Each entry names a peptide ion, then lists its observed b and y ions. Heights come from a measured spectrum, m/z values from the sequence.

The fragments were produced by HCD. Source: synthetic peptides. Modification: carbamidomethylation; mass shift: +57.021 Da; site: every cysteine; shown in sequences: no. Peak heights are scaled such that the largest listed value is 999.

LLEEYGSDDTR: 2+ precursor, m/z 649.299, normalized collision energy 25
```
1071.422 | 999 y9
650.274 | 965 y6
227.175 | 763 b2
813.337 | 721 y7
942.380 | 532 y8
276.167 | 294 y2
356.218 | 237 b3
593.253 | 214 y5
485.261 | 206 b4
407.172 | 138 y7++
536.215 | 110 y9++
592.757 | 101 y10++
648.324 | 95 b5
506.221 | 89 y4
1184.507 | 83 y10
391.194 | 63 y3
1022.431 | 29 b9
175.119 | 26 y1
705.345 | 23 b6
471.694 | 10 y8++
792.377 | 7 b7
907.404 | 5 b8
1123.479 | 3 b10
325.641 | 3 y6++
```

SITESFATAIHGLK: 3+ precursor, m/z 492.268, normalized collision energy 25
```
637.841 | 999 y12++
522.795 | 237 y10++
201.123 | 236 b2
1044.584 | 190 y10
739.446 | 152 y7
587.317 | 124 y11++
810.483 | 121 y8
567.361 | 95 y5
454.277 | 64 y4
957.552 | 58 y9
317.218 | 52 y3
302.171 | 38 b3
479.279 | 37 y9++
147.113 | 29 y1
405.745 | 26 y8++
159.113 | 22 y3++
370.227 | 21 y7++
694.383 | 8 y13++
319.703 | 7 y6++
```

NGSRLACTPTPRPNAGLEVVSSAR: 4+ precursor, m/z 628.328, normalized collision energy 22
```
519.289 | 999 y5
420.220 | 900 y4
825.910 | 899 b16++
946.973 | 865 b18++
882.452 | 506 b17++
618.357 | 461 y6
631.651 | 312 b18+++
996.508 | 281 b19++
550.969 | 220 y16+++
747.400 | 204 y7
333.188 | 186 y3
260.148 | 150 y5++
726.900 | 145 y14++
309.682 | 125 y6++
664.674 | 121 b19+++
860.404 | 119 b8
430.706 | 104 b8++
588.637 | 91 b17+++
797.399 | 76 b15++
759.357 | 75 b7
578.282 | 63 b11++
529.756 | 56 b10++
374.203 | 55 y7++
697.697 | 54 b20+++
599.326 | 48 b6
380.182 | 43 b7++
531.935 | 42 b15+++
246.156 | 41 y2
876.474 | 40 y17++
780.413 | 39 y22+++
600.323 | 38 y12++
175.119 | 37 y1
761.881 | 36 b14++
584.651 | 34 y17+++
726.708 | 30 b21+++
```

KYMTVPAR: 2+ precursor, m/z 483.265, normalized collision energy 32
```
837.429 | 999 y7
674.365 | 945 y6
175.119 | 501 y1
543.325 | 437 y5
343.209 | 181 y3
442.277 | 106 y4
292.166 | 103 b2
423.206 | 47 b3
419.218 | 28 y7++
272.166 | 22 y5++
```